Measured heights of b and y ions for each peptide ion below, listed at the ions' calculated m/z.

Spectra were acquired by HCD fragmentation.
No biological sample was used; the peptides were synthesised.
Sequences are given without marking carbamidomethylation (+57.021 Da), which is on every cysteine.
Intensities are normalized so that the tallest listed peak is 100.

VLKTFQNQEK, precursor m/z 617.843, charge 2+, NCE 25
147.113 6 y1
213.160 13 b2
276.155 4 y2
341.255 7 b3
404.214 2 y3
442.302 10 b4
480.269 1 b8^2
511.767 100 y8^2
518.257 6 y4
544.790 1 b9^2
568.309 32 y9^2
589.371 3 b5
646.315 8 y5
717.429 3 b6
793.384 22 y6
831.472 1 b7
894.432 58 y7
959.531 2 b8
1022.527 29 y8
1088.573 5 b9
1135.611 1 y9

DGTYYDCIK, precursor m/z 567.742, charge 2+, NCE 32
147.113 17 y1
173.056 13 b2
260.197 8 y2
274.103 17 b3
420.228 23 y3
431.194 5 y6^2
437.167 3 b4
535.254 34 y4
698.318 100 y5
861.381 50 y6
962.429 7 y7
1019.450 5 y8

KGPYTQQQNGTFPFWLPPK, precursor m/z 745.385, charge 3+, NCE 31
147.113 18 y1
171.113 3 y3^2
244.166 22 y2
338.177 5 b6^2
341.218 100 y3
442.755 20 y7^2
446.240 9 b4
454.302 8 y4
516.289 7 y8^2
547.287 4 b5
551.767 7 b10^2
640.382 5 y5
675.346 16 b6
716.375 3 y12^2
787.450 8 y6
803.405 13 b7
884.503 39 y7
931.463 10 b8
947.468 7 b16^2
1031.571 13 y8
1045.506 4 b9
1053.526 4 y18^2
1189.641 5 y10
1203.575 5 b11
1303.683 3 y11
1350.644 5 b12

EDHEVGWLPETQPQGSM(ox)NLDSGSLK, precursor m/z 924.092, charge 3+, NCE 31
147.113 12 y1
260.197 7 y2
347.229 4 y3
382.136 9 b3
404.250 7 y4
491.282 22 y5
511.178 25 b4
606.309 14 y6
610.247 29 b5
647.291 3 b11^2
667.268 21 b6
675.322 90 y13^2
711.320 3 b12^2
719.393 7 y7
833.436 11 y8
853.348 64 b7
902.923 13 y17^2
959.465 3 y18^2
966.432 100 b8
969.420 3 b17^2
980.472 7 y9
1063.484 4 b9
1067.504 8 y10
1124.525 28 y11
1192.527 7 b10
1252.584 5 y12
1293.575 4 b11
1349.637 59 y13
1421.633 8 b12

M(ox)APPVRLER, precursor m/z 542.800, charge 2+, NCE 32
175.119 60 y1
219.080 12 b2
304.162 2 y2
316.133 4 b3
385.238 2 y6^2
417.246 3 y3
433.764 100 y7^2
469.283 14 y8^2
668.355 2 b6
769.468 6 y6
866.521 13 y7
910.482 19 b8

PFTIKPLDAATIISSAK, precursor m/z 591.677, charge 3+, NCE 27
147.113 9 y1
245.128 52 b2
305.182 7 y3
309.695 5 y6^2
346.176 20 b3
360.219 10 y7^2
392.214 26 y4
395.737 2 y8^2
399.250 11 b7^2
456.763 17 b8^2
459.260 8 b4
492.282 24 b9^2
505.298 73 y5
527.800 24 b10^2
578.324 21 b11^2
587.355 7 b5
593.838 18 y12^2
618.382 42 y6
634.866 5 b12^2
657.885 31 y13^2
714.427 7 y14^2
719.430 62 y7
734.924 3 b14^2
764.951 100 y15^2
790.467 26 y8
797.492 4 b7
838.485 66 y16^2
861.504 17 y9
912.519 7 b8
976.531 16 y10
983.556 7 b9
1054.593 10 b10
1155.641 5 b11
1186.668 42 y12